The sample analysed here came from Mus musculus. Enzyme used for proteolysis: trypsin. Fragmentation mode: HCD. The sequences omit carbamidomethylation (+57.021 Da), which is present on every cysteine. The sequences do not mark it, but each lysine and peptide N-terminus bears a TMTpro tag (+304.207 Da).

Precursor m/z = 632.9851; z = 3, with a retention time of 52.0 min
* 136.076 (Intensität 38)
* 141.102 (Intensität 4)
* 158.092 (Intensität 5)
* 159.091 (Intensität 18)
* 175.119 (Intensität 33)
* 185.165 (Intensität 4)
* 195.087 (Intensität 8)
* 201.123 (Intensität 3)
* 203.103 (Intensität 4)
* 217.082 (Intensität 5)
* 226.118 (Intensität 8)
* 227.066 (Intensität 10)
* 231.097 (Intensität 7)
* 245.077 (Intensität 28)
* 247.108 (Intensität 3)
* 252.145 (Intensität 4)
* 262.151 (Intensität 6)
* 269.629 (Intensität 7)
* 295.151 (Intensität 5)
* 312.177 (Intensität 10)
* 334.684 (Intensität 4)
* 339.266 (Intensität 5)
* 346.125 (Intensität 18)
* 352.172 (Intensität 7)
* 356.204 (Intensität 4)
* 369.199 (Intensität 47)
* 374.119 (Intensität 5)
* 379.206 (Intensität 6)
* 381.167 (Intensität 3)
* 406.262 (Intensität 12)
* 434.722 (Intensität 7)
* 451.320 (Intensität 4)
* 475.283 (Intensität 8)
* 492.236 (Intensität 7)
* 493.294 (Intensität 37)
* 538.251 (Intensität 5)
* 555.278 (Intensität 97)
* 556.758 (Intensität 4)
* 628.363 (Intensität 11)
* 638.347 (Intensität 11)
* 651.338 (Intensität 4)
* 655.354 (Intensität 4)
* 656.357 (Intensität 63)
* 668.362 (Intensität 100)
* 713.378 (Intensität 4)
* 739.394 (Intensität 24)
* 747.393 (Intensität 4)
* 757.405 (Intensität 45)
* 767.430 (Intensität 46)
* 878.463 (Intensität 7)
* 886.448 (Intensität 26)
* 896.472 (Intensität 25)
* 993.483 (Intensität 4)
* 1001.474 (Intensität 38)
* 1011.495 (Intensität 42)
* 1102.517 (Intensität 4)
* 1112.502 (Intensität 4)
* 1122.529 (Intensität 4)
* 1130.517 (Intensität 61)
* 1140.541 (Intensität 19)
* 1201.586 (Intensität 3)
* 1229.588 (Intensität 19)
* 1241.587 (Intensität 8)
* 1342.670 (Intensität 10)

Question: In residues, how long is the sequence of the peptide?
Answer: 13 residues long.

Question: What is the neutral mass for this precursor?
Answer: 1895.933 Da, from (m/z − 1.00728) × 3.

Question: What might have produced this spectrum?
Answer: TSYTEDEVLWGHR [99%]

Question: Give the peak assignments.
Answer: 668.362 y5, 555.278 y4, 656.357 b3, 1130.517 b7, 369.199 y3, 767.430 y6, 757.405 b4, 1011.495 y8, 136.076 imm(Y), 1001.474 b6, 493.294 b2, 175.119 y1, 245.077 ED internal, 886.448 b5, 896.472 y7, 739.394 b4-H2O, 1229.588 b8, 1140.541 y9, 159.091 imm(W), 346.125 TED internal, 406.262 b1, 628.363 a3, 638.347 b3-H2O, 312.177 y2, 1342.670 b9, 227.066 ED-H2O internal, 195.087 GH internal, 1241.587 y10, 475.283 b2-H2O, 352.172 y3-NH3, 269.629 y4-NH3²⁺, 878.463 y7-H2O, 231.097 TE internal, 538.251 y4-NH3, 158.092 y1-NH3, 217.082 ED-CO internal, 374.119 EDE internal, 295.151 y2-NH3, 1112.502 b7-H2O, 334.684 y5²⁺, 203.103 TE-CO internal, 1122.529 y9-H2O, 651.338 y5-NH3, 1102.517 a7, 993.483 y8-H2O, 1201.586 a8, 381.167 WGH internal

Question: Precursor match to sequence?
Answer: The error is -0.2 ppm relative to the theoretical m/z of 632.9852.